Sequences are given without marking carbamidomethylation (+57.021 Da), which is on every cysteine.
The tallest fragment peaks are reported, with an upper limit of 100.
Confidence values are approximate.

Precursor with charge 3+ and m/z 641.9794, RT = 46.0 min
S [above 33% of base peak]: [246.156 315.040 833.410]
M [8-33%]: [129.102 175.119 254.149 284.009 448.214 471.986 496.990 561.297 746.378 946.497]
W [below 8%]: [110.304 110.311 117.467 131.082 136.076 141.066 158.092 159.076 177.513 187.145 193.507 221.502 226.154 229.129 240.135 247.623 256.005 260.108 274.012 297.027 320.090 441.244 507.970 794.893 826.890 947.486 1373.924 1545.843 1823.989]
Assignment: GTIGDMM(+15.99)QKLSGQLSDAR
Estimated probability: 0.50
Alternatives: GTIGDM(+15.99)MQKLSGQLSDAR, 0.50
Positional isomers that this scan does not fully resolve.
Protein: CUE domain-containing protein 2 (CUEDC2, Q9H467); Protein positions: 74-91; Protein's organism: Homo sapiens; Neutral mass: 1922.916 Da
Fragment assignments (first sequence): 175.119 -> y1, 246.156 -> y2, 448.214 -> y4, 561.297 -> y5, 746.378 -> y7, 833.410 -> y8, 946.497 -> y9, 826.890 -> y15²⁺, 159.076 -> b2, 158.092 -> y1-NH3, 229.129 -> y2-NH3, 794.893 -> y15-CH4SO²⁺, 141.066 -> b2-H2O, 254.149 -> b3-H2O, 131.082 -> a2

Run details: Sample origin: Homo sapiens. The digest was prepared with trypsin. Tandem mass spectra were obtained by HCD.